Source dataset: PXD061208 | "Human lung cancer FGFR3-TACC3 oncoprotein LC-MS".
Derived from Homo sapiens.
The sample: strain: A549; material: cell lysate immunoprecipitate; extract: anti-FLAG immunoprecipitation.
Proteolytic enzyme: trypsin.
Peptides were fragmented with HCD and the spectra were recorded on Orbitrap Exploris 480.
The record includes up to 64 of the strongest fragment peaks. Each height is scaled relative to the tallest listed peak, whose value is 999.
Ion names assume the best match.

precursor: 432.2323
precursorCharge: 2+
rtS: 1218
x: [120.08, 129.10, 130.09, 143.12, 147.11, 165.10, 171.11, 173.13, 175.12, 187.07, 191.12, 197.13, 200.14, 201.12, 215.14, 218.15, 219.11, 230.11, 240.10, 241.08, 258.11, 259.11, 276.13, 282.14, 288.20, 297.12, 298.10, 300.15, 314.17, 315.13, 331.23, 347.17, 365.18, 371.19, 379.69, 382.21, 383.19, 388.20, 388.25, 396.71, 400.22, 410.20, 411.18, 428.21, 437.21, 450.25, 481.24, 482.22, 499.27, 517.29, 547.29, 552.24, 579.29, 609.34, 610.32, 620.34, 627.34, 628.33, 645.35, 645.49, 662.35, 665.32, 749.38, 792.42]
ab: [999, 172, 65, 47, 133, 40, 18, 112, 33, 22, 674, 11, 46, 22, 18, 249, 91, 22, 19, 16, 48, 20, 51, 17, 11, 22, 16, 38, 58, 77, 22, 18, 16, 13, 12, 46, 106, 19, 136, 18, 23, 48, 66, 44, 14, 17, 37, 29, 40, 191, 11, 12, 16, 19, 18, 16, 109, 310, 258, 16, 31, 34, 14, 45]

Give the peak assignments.
y1 147.11
y2 218.15
y3 331.23
y4 388.25
y5 517.29
y6 645.35
y7 792.42
y7++ 396.71
b2 219.11
b3 347.17
y1-H2O 129.10
y1-NH3 130.09
y2-H2O 200.14
y2-NH3 201.12
y6-H2O 627.34
y6-NH3 628.33
y6-H2O++ 314.17
y7-NH3++ 388.20
a2 191.12
int. GI-CO 143.12
int. GI 171.11
int. EG 187.07
int. QE-CO 230.11
int. QE-H2O 240.10
int. QE 258.11
int. FQ 276.13
int. EGI-H2O 282.14
int. QEG-H2O 297.12
int. EGI 300.15
int. QEG 315.13
int. EGIA 371.19
int. QEGI 428.21
imm(F) 120.08

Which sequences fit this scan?
AFQEGIAK
Assignment confidence: secure
Close rivals: none

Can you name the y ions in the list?
y1, y2, y3, y4, y5, y6 and y7.

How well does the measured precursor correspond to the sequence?
We calculate m/z 432.2347, so the error is -5.6 ppm.